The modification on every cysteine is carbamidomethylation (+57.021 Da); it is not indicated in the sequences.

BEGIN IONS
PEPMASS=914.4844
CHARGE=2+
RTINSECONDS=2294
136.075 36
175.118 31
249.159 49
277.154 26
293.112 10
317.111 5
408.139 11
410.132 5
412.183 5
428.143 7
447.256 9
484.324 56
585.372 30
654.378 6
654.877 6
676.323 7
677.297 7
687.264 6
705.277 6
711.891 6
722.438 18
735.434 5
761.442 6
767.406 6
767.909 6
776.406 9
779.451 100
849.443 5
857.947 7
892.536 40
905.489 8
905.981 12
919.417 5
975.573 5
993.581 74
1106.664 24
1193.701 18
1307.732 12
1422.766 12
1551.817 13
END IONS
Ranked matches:
* IYEDNSLTIGHTPLVR (prob. 99%)
Modified residues: none | Chemical formula: C81H130N22O26 | Theoretical neutral mass: 1826.9527 Da | Precursor error: +0.9 ppm | Matched intensity: 92% | Bonds covered: 13 of 15 | Residues whose order the peaks leave open: P13-V15
Fragment matches:
mz,ion
175.118,y1+
484.324,y4+
585.372,y5+
722.438,y6+
779.451,y7+
892.536,y8+
993.581,y9+
1106.664,y10+
1193.701,y11+
1307.732,y12+
654.378,y12++
1422.766,y13+
711.891,y13++
1551.817,y14+
776.406,y14++
857.947,y15++
277.154,b2+
761.442,y7-H2O+
975.573,y9-H2O+
767.406,y14-H2O++
767.909,y14-NH3++
705.277,b6-NH3+
919.417,b8-NH3+
249.159,a2+
905.489,parent-H2O++
905.981,parent-NH3++
293.112,YE internal
317.111,DNS internal
408.139,YED internal
136.075,immonium Y
654.877,y12++ isotope

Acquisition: The peptides come from proteins digested with trypsin. Instrument: Q Exactive, HCD.